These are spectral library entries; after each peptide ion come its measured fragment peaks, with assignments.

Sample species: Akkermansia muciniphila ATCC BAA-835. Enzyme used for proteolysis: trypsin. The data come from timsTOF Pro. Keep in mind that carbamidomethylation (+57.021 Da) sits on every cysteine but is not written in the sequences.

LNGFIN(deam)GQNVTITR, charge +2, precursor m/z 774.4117
228.14/4% b2
276.17/3% y2
285.15/6% b3
386.22/2%
387.20/6%
404.23/7% a4
415.19/3% b4-NH3
432.22/9% b4
434.22/2%
490.30/10% y4
511.73/2%
512.22/5%
517.31/5% a5
518.23/2%
527.30/2% b5-H2O
528.28/3% b5-NH3
545.30/10% b5
558.80/8% y10++
583.26/4%
589.21/2%
589.36/2% y5
595.73/2%
598.32/2%
638.35/1%
654.36/2%
659.84/5%
660.33/3% b6
660.81/2%
661.34/7%
675.38/2%
682.28/2%
691.34/2%
703.40/3% y6
710.37/2%
734.36/2%
742.88/2%
743.83/2%
749.36/3%
749.39/2%
757.37/3%
764.36/2%
820.41/2%
831.46/2% y7
843.49/4%
871.51/3%
888.49/4% y8
910.44/3%
968.54/3%
1003.51/22% y9
1030.58/6%
1039.60/2%
1101.62/2%
1116.60/9% y10
1324.70/8%
1325.65/2%
1331.68/3%
1363.62/100%
1433.72/7%
1512.79/6%
1529.79/16%
1532.79/8%
1547.69/16%
1547.81/97% prec
1550.71/12%
Probability correct: 0.99